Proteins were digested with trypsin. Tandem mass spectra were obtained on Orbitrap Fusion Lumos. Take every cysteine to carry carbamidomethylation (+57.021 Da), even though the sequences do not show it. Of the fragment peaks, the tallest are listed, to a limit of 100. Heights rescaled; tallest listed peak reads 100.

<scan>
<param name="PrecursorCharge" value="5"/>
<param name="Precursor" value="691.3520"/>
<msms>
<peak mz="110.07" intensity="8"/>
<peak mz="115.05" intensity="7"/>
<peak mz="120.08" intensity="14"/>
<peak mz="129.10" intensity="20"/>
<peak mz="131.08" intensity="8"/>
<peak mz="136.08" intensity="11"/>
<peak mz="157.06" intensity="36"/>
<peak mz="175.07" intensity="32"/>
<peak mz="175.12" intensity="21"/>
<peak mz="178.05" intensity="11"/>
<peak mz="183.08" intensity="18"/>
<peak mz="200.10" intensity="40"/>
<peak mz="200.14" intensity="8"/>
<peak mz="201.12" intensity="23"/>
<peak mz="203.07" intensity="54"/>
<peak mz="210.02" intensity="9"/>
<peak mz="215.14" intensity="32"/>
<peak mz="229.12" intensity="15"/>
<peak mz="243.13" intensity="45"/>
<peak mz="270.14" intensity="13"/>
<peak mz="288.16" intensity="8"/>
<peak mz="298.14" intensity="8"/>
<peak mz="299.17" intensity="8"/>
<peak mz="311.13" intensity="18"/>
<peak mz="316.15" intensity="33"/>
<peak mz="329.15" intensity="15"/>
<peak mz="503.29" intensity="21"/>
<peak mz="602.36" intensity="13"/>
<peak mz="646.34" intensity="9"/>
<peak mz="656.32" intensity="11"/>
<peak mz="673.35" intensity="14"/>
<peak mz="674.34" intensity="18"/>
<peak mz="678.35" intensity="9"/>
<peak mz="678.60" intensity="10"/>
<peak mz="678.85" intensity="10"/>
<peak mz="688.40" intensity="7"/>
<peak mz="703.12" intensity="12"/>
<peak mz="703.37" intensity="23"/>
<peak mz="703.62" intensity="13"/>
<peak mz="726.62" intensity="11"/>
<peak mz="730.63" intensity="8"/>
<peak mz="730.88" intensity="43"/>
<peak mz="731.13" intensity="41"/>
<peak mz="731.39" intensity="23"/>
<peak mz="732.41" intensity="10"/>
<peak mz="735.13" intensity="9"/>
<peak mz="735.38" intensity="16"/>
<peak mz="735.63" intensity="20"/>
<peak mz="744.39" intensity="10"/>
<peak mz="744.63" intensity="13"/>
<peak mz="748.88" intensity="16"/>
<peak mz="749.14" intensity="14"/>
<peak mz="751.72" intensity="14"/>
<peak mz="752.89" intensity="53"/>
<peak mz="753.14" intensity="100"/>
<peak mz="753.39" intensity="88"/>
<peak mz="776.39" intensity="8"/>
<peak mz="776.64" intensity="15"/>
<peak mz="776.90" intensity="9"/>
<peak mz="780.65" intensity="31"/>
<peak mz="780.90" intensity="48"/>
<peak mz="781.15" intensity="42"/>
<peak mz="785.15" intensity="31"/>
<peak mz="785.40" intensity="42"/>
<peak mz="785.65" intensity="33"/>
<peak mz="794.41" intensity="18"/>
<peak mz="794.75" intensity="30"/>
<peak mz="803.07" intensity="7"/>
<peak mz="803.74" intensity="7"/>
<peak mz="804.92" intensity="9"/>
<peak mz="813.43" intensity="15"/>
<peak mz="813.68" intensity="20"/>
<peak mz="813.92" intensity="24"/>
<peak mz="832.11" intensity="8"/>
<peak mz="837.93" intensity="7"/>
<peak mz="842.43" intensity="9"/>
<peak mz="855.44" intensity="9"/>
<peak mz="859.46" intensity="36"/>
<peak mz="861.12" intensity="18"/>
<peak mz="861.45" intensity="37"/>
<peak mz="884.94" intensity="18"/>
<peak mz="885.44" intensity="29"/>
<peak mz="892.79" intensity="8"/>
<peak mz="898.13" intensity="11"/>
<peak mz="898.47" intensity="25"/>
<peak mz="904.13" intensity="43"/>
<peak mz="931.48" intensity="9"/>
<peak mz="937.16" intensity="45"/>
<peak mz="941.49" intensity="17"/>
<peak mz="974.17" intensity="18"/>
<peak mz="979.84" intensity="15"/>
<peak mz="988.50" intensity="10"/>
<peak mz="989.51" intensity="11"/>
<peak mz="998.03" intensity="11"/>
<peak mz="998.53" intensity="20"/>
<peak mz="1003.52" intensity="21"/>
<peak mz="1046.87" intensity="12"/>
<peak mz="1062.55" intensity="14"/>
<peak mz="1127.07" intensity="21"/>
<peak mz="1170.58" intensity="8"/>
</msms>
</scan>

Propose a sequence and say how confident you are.
SDLEAQVESLKEELLCLKQNHEQEVNTLR
Chance of being right: 99%

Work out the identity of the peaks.
- 110.07: imm H
- 175.07: a2
- 175.12: y1
- 203.07: b2
- 288.16: a3
- 298.14: b3-H2O
- 299.17: internal-AQV
- 311.13: internal-EAQ-H2O
- 316.15: b3
- 329.15: internal-EAQ
- 503.29: y4
- 602.36: y5
- 656.32: b12-H2O^2
- 751.72: y18^3
- 794.41: y19^3
- 794.75: y19^3 13C
- 804.92: y13^2
- 832.11: y20^3
- 842.43: y7-NH3
- 859.46: y7
- 861.12: y21^3
- 861.45: y21^3 13C
- 884.94: y14^2
- 885.44: y14^2 13C
- 904.13: y22^3
- 937.16: y23^3
- 941.49: y15^2
- 979.84: y24^3
- 988.50: y8
- 989.51: y16-NH3^2
- 998.03: y16^2
- 998.53: y16^2 13C
- 1003.52: y25^3
- 1062.55: y17^2
- 1127.07: y18^2